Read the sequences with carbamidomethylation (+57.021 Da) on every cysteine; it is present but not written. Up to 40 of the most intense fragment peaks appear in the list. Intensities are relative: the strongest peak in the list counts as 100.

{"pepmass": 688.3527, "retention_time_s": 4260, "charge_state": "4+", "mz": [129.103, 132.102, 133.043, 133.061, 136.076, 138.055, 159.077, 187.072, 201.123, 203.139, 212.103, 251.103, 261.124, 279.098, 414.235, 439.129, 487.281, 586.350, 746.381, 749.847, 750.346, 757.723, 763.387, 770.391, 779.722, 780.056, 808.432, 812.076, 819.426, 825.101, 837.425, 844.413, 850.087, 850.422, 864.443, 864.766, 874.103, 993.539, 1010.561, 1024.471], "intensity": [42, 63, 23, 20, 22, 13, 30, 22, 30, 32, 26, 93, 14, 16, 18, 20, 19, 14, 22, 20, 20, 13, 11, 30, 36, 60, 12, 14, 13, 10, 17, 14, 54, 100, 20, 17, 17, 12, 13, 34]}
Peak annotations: y_1 +L = 132.102 | y_2 +A = 203.139 | y_4 +PN = 414.235 | y_9 = 1010.561 | b_2 +DY = 279.098 | b_3 +C = 439.129 | b_8 = 1024.471 | b_12^2+ = 749.847 | b_19^3+ = 779.722 | b_20^3+ +P = 812.076 | b_21^3+ +N = 850.087 | a_2 = 251.103 | int PN = 212.103 | int PY = 261.124 | int ARMK = 487.281 | immonium C(cam) = 133.043 | immonium Y = 136.076 | b_12^2+ isotope = 750.346 | b_19^3+ isotope = 780.056 | b_21^3+ isotope = 850.422
Peptide call: DYCVARMKPYVDNKTERPIPNAL
Confidence: 0.90
Mods: only the fixed ones
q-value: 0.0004
Protein match: Spectrin alpha chain isoform X1 (LOC113494614, A0A7E5VKL6)
Position in protein: 2414-2436
Protein's organism: Trichoplusia ni
Precursor neutral mass: 2749.382 Da
Order not shown by the fragments: D1-Y2, V4-K8, P9-D12, N13-K14, T15-I19

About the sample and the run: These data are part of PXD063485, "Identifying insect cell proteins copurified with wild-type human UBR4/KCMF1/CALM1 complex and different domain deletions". The biological material was derived from Trichoplusia ni. Recorded for this sample: strain: High Five cells; material: purified recombinant human UBR4/KCMF1/CALM1 complex with copurified insect proteins; extract: HisTrap affinity and size-exclusion purification. The peptides result from digestion with Asp-N. Instrument used: Orbitrap Exploris 480. Fragmentation used: HCD.